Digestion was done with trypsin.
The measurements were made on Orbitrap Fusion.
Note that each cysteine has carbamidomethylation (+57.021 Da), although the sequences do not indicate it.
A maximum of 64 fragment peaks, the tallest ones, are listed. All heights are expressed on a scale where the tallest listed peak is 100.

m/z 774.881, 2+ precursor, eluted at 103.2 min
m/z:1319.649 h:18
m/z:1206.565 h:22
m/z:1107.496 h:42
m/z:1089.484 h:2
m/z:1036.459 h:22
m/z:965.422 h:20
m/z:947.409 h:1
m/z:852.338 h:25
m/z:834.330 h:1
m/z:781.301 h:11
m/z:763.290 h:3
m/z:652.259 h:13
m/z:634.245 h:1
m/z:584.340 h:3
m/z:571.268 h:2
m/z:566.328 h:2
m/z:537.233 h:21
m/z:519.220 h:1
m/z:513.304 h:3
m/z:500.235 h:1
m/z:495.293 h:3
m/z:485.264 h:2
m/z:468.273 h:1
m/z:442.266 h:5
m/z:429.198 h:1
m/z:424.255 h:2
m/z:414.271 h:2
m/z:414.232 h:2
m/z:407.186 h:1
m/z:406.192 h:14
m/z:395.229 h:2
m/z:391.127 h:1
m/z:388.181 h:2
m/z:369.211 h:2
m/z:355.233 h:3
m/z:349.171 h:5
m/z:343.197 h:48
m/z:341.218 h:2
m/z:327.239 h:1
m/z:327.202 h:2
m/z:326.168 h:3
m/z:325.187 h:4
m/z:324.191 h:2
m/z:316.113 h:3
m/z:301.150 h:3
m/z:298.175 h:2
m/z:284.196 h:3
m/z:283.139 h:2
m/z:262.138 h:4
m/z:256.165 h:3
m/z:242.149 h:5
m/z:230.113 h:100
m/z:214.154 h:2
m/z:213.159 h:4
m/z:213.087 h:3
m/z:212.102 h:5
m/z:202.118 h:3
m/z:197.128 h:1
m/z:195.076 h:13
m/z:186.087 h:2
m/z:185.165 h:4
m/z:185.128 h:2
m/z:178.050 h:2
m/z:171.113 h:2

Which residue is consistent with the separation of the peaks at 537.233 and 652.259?
A gap of 115.026 fits aspartate (D), residue mass 115.027.

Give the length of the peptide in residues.
Peptide length = 15 residues.

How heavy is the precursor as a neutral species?
1547.747 Da, i.e. (m/z − 1.00728) × 2.

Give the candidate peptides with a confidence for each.
TQLVAALAEDMGSDK, 99%

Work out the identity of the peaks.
[(262.138, "y(2)+"), (349.171, "y(3)+"), (406.192, "y(4)+"), (537.233, "y(5)+"), (652.259, "y(6)+"), (781.301, "y(7)+"), (852.338, "y(8)+"), (965.422, "y(9)+"), (1036.459, "y(10)+"), (1107.496, "y(11)+"), (1206.565, "y(12)+"), (1319.649, "y(13)+"), (230.113, "b(2)+"), (343.197, "b(3)+"), (442.266, "b(4)+"), (513.304, "b(5)+"), (584.340, "b(6)+"), (388.181, "y(4)-H2O+"), (519.220, "y(5)-H2O+"), (634.245, "y(6)-H2O+"), (763.290, "y(7)-H2O+"), (834.330, "y(8)-H2O+"), (947.409, "y(9)-H2O+"), (1089.484, "y(11)-H2O+"), (212.102, "b(2)-H2O+"), (213.087, "b(2)-NH3+"), (325.187, "b(3)-H2O+"), (326.168, "b(3)-NH3+"), (424.255, "b(4)-H2O+"), (495.293, "b(5)-H2O+"), (566.328, "b(6)-H2O+"), (202.118, "a(2)+"), (414.271, "a(4)+"), (171.113, "int VA"), (185.128, "int AL"), (185.165, "int LV-CO"), (213.159, "int LV"), (214.154, "int QL-CO"), (242.149, "int QL"), (256.165, "int AAL"), (284.196, "int LVA"), (316.113, "int AED"), (327.202, "int AALA"), (341.218, "int QLV"), (355.233, "int LVAA"), (391.127, "int DMGS"), (429.198, "int LAED")]

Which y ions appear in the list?
y2, y3, y4, y5, y6, y7, y8, y9, y10, y11, y12 and y13.